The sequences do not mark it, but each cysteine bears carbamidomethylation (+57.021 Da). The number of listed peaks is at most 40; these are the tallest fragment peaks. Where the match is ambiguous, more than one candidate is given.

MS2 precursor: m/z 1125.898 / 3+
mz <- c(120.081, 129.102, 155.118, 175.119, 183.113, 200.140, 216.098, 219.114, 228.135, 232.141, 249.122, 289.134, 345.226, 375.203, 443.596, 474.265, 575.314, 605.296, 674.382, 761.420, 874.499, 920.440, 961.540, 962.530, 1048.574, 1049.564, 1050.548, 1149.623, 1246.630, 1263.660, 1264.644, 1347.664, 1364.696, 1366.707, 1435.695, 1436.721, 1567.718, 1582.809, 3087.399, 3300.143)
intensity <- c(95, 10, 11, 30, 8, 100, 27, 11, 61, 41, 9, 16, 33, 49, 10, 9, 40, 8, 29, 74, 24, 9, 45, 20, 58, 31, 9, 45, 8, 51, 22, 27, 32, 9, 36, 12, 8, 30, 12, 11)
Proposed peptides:
* NLFTELDSICKEETIFATNTSSLSVTEIGR 98%
Share of listed intensity explained: 82%
Cleavages seen: 18 of 29
Interpreted peaks:
- 120.081: Imm-F
- 175.119: y1
- 200.140: a2
- 216.098: internal TN
- 219.114: internal FA
- 228.135: b2
- 232.141: y2
- 249.122: internal FT
- 289.134: internal CK
- 345.226: y3
- 375.203: b3
- 474.265: y4
- 575.314: y5
- 605.296: b5
- 674.382: y6
- 761.420: y7
- 874.499: y8
- 920.440: b8
- 961.540: y9
- 1048.574: y10
- 1149.623: y11
- 1246.630: y12-NH3
- 1263.660: y12
- 1347.664: y13-NH3
- 1364.696: y13
- 1582.809: y15

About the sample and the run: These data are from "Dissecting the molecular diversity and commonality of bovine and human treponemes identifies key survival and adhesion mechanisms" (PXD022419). Conditions of this sample: material: cell pellet. Proteolysis was carried out with trypsin. Measurements were performed with Q Exactive as the instrument.